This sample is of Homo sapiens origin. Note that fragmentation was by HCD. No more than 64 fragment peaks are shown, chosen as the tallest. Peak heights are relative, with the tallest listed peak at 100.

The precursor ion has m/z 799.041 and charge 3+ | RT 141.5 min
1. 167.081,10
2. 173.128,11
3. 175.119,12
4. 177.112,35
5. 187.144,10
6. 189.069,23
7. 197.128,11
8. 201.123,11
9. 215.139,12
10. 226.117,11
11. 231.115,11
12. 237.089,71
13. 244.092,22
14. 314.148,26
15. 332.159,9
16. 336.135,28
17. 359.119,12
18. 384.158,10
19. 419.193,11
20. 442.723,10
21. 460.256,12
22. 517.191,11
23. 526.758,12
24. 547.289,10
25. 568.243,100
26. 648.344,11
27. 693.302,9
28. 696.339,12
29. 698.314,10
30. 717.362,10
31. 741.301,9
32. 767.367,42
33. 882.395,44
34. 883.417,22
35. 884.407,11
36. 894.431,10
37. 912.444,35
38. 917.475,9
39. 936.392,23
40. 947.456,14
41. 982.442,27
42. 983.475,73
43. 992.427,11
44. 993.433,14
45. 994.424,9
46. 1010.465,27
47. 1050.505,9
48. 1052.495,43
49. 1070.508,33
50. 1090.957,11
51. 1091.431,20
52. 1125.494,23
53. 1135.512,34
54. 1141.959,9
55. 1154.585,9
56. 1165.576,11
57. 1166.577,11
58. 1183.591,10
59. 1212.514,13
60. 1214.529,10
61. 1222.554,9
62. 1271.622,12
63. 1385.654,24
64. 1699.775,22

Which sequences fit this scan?
MGFPQHTIASLSDQDAKPSFSM
Probability: 99%

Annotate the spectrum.
y5: 568.243
b9: 983.475
y2: 237.089
y8: 882.395
b10-H2O: 1052.495
y7: 767.367
b8: 912.444
b10: 1070.508
b3: 336.135
y9: 1010.465
int PSF-H2O: 314.148
b13: 1385.654
y10: 1125.494
b2: 189.069
int DQ: 244.092
b16: 1699.775
y9-NH3: 993.433
y11: 1212.514
y6: 696.339
int DQD: 359.119
b10-H2O++: 526.758
int TI: 215.139
int KPSF: 460.256
int PSFS: 419.193
b11-NH3: 1166.577
int TI-H2O: 197.128
int PQHTIA: 648.344
b11-H2O: 1165.576
int PQ: 226.117
int SL-CO: 173.128
int SL: 201.123
b8-H2O: 894.431
b11: 1183.591
b6: 698.314
y3: 384.158
int TI-CO: 187.144
int PSF: 332.159